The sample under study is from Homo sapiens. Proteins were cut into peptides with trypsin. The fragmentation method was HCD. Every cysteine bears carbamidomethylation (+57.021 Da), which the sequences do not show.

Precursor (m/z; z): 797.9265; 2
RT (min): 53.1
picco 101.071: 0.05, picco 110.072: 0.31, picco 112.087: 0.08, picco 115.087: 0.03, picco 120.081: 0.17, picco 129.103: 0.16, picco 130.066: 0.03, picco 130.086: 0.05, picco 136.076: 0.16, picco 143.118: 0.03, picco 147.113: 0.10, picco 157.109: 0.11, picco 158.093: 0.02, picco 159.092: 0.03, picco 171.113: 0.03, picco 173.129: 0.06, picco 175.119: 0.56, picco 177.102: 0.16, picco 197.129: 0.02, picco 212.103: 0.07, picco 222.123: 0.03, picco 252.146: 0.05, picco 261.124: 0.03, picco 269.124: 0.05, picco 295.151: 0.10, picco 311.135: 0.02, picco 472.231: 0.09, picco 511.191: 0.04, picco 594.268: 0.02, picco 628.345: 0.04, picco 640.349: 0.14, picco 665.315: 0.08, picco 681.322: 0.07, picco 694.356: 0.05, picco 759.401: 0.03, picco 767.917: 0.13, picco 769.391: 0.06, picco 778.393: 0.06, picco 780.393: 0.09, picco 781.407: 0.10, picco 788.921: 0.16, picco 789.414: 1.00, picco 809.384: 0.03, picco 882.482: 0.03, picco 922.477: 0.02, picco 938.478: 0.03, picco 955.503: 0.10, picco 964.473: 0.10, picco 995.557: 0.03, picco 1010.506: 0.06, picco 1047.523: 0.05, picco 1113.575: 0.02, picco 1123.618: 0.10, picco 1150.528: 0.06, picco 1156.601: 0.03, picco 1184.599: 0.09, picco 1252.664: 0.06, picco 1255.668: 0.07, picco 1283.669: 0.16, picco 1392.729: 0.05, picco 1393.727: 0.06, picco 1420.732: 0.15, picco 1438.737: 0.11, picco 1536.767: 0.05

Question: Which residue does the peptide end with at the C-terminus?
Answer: R = arginine.

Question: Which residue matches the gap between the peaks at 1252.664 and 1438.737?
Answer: The spacing of 186.073 matches tryptophan (W), whose residue mass is 186.079.

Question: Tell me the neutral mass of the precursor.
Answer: 1593.838 Da, from (m/z − 1.00728) × 2.

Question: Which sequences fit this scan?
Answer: RWEQLLEASAVHR
Match confidence: confident
Close rivals: n/a

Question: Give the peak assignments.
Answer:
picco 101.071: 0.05 immonium Q, picco 110.072: 0.31 immonium H, picco 112.087: 0.08 immonium R-NH3, picco 115.087: 0.03 ?, picco 120.081: 0.17 ?, picco 129.103: 0.16 ?, picco 130.066: 0.03 ?, picco 130.086: 0.05 ?, picco 136.076: 0.16 ?, picco 143.118: 0.03 internal AV-CO, picco 147.113: 0.10 ?, picco 157.109: 0.11 y1-H2O, picco 158.093: 0.02 y1-NH3, picco 159.092: 0.03 immonium W, picco 171.113: 0.03 internal AV, picco 173.129: 0.06 ?, picco 175.119: 0.56 y1, picco 177.102: 0.16 ?, picco 197.129: 0.02 ?, picco 212.103: 0.07 ?, picco 222.123: 0.03 ?, picco 252.146: 0.05 ?, picco 261.124: 0.03 ?, picco 269.124: 0.05 ?, picco 295.151: 0.10 y2-NH3, picco 311.135: 0.02 ?, picco 472.231: 0.09 b3, picco 511.191: 0.04 ?, picco 594.268: 0.02 ?, picco 628.345: 0.04 ?, picco 640.349: 0.14 y6, picco 665.315: 0.08 ?, picco 681.322: 0.07 ?, picco 694.356: 0.05 ?, picco 759.401: 0.03 ?, picco 767.917: 0.13 ?, picco 769.391: 0.06 y7, picco 778.393: 0.06 ?, picco 780.393: 0.09 ?, picco 781.407: 0.10 ?, picco 788.921: 0.16 parent-H2O(2+), picco 789.414: 1.00 parent-NH3(2+), picco 809.384: 0.03 ?, picco 882.482: 0.03 y8, picco 922.477: 0.02 ?, picco 938.478: 0.03 b7-NH3, picco 955.503: 0.10 b7, picco 964.473: 0.10 ?, picco 995.557: 0.03 y9, picco 1010.506: 0.06 ?, picco 1047.523: 0.05 ?, picco 1113.575: 0.02 b9, picco 1123.618: 0.10 y10, picco 1150.528: 0.06 ?, picco 1156.601: 0.03 a10, picco 1184.599: 0.09 b10, picco 1252.664: 0.06 y11, picco 1255.668: 0.07 ?, picco 1283.669: 0.16 b11, picco 1392.729: 0.05 a12, picco 1393.727: 0.06 a12 13C, picco 1420.732: 0.15 b12, picco 1438.737: 0.11 y12, picco 1536.767: 0.05 ?

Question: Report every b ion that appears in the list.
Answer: b3, b7, b9, b10, b11 and b12.

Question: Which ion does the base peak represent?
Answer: Ion: parent-NH3(2+). m/z: 789.414. Corresponds to the whole peptide after loss of ammonia.

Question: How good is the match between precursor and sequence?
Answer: The calculated m/z comes out at 797.9261, for an error of +0.5 ppm.

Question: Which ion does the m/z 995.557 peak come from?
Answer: The peak at m/z 995.557 comes from y9, that is, the last 9 residues (LLEASAVHR), charge 1+.